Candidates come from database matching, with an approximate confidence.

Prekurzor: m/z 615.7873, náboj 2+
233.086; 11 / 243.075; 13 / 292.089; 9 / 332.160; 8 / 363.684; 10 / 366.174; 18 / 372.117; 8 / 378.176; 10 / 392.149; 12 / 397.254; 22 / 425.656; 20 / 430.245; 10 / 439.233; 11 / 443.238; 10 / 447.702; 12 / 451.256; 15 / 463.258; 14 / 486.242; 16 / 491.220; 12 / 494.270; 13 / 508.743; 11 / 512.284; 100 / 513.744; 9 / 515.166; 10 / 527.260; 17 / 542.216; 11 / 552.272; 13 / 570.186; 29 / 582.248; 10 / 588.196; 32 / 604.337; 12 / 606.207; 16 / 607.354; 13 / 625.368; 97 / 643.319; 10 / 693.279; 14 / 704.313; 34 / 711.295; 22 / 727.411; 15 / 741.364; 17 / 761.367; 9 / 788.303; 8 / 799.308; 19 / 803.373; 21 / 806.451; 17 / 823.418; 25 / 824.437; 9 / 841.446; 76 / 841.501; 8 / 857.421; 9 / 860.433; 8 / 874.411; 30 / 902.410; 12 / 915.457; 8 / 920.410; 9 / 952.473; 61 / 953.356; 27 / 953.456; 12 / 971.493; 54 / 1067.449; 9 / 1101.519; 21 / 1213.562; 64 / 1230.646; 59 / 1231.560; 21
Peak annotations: b2-H2O (243.075); b3-H2O (372.117); y3 (397.254); y4-H2O (494.270); y4 (512.284); b5-H2O (588.196); b5 (606.207); y5 (625.368); y7-H2O (823.418); y7 (841.446); y8-H2O (952.473); b8-H2O (953.356); y8-NH3 (953.456); b9-NH3 (1067.449); y9 (1101.519)
Peptide: EMEDTLN[Deamidated]HLK
Chance of being right: 0.95
PTMs: deamidation on N7
Monoisotopic mass: 1229.5598 Da
Precursor mass error: +0.2 ppm
Matched intensity: 40%
Backbone bonds with an ion: 5 of 9
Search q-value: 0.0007
Protein's organism: Homo sapiens
Order taken from the database: M2-E3, D4-T5, H8-K10

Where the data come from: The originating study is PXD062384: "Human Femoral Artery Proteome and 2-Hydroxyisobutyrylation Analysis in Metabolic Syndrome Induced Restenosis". This one is from Homo sapiens. Digestion enzyme: trypsin. The instrument used was timsTOF Pro. Fragment peaks have been charge-reduced to 1+ wherever their charge could be determined.